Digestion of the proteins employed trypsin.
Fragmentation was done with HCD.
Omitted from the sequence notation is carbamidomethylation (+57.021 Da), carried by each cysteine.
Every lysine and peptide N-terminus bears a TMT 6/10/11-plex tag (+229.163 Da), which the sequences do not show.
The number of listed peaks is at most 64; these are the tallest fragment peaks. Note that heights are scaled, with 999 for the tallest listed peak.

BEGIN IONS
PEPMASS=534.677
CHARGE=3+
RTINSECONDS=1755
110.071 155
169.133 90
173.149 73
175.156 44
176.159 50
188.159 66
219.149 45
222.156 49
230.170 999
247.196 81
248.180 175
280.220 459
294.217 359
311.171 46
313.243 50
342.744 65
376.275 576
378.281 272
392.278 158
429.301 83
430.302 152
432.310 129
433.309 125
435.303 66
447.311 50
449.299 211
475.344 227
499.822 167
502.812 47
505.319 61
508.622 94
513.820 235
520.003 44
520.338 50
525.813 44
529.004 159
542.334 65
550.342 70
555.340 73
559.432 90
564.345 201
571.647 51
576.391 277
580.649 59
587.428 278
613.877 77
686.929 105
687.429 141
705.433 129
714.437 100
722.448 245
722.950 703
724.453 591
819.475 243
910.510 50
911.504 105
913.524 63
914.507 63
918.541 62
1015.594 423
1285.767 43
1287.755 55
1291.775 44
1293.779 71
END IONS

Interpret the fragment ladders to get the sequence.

Precursor record: m/z 534.677 | charge 3+ | neutral mass 1601.009 Da.

Stepping through the y ions from the C-terminus, beginning from water plus a proton (19.018):
y1 376.275: +357.257 = K(+229.16)
y2 475.344: +99.069 = V
y3 576.391: +101.047 = T
y4 705.433: +129.042 = E
y5 819.475: +114.042 = N
y6 918.541: +99.066 = V
y7 1015.594: +97.053 = P
Going from the last y ion to the whole peptide (MH+): 586.42 = K(+229.16) with the terminal +229.16

The matched sequence, KPVNETVK, has a theoretical mass of 1601.012 Da.

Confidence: firm
Assigned peaks: 230.17 is cleaved tag, 294.22 is b1²⁺, 311.17 is internal PVN, 342.74 is b2²⁺, 376.28 is y1, 392.28 is b3²⁺, 449.30 is b4²⁺, 475.34 is y2, 513.82 is b5²⁺, 529.00 is prec-NH3³⁺, 555.34 is b6-H2O²⁺, 559.43 is a1, 564.35 is b6²⁺, 576.39 is y3, 587.43 is b1, 613.88 is b7²⁺, 687.43 is y4-H2O, 705.43 is y4, 819.48 is y5, 918.54 is y6, 1015.59 is y7